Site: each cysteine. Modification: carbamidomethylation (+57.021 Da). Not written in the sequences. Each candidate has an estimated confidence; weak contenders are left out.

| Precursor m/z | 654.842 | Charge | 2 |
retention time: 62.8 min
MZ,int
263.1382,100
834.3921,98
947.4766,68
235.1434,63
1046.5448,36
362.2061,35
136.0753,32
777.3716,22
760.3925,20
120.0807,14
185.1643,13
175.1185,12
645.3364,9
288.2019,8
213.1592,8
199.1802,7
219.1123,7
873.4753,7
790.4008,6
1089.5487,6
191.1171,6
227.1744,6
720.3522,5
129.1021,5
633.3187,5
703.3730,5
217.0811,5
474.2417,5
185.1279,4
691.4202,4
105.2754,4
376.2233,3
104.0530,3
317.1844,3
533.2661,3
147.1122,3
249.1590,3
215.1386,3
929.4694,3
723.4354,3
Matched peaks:
263.1382,b2
834.3921,y8
947.4766,y9
235.1434,a2
1046.5448,y10
362.2061,b3
136.0753,Y immonium
777.3716,y7
185.1643,int(VL-CO)
175.1185,y1
288.2019,y2
213.1592,int(VL)
720.3522,y6
633.3187,y5
217.0811,int(SE)
474.2417,y9^2+
376.2233,int(YVL)
929.4694,y9-H2O
Rank 1: VYVLGGSSEELR
Confidence: very high, 99%
Elemental formula: C57H93N15O20 | Matched intensity: 80% | Cleavages seen: 8 of 11 | Measured neutral mass: 1307.669 Da | Order not fixed by the main ion series: V1-Y2, S8-E10

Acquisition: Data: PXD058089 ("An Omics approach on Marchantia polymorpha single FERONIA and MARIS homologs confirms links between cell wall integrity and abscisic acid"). The sample was obtained from Marchantia polymorpha. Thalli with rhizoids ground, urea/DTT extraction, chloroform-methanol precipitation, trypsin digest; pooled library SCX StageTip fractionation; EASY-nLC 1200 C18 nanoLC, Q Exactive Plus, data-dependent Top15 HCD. Sample details: run type: fraction series; material: thallus with rhizoids; pooled conditions: Tak-1, Tak-2, Mpfer-1, Mpmri-1; extract: strong cation exchange fractionation; fraction: SCX fraction 7. The digestion used trypsin. Instrument: Q Exactive Plus; fragmentation: HCD.